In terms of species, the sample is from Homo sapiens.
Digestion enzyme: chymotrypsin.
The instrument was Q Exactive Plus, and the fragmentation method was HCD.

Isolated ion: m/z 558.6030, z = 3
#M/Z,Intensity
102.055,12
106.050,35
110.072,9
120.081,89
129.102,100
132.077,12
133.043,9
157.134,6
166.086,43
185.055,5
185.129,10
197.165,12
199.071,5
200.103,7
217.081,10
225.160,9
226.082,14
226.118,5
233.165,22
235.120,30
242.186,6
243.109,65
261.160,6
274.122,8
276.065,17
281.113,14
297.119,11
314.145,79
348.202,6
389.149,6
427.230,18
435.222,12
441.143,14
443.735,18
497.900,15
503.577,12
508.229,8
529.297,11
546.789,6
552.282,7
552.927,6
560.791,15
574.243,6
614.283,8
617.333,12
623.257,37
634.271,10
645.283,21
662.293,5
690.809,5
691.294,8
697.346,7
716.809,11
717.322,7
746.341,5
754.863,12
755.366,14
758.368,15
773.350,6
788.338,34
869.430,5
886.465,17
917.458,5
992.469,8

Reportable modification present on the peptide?
Yes, as follows: carbamidomethylation on C12.

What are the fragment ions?
166.086 y1
281.113 y2
441.143 y3
691.294 y5
788.338 y6
716.809 y12^2
773.350 y13^2
242.186 b2
529.297 b5
886.465 b8
443.735 b8^2
560.791 b10^2
617.333 b11^2
697.346 b12^2
754.863 b13^2
225.160 b2-NH3
869.430 b8-NH3
435.222 b8-NH3^2
552.282 b10-NH3^2
746.341 b13-NH3^2
552.927 parent-NH3^3
348.202 int PHL
389.149 int LC[+57.0215]D
508.229 int PHLC[+57.0215]
623.257 int PHLC[+57.0215]D
110.072 immonium H
120.081 immonium F
133.043 immonium C(cam)
755.366 b13^2 M+1

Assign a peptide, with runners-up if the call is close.
KLATDKNDPHLC[+57.0215]DF (99%)

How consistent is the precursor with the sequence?
We calculate m/z 558.6032, so the error is -0.4 ppm.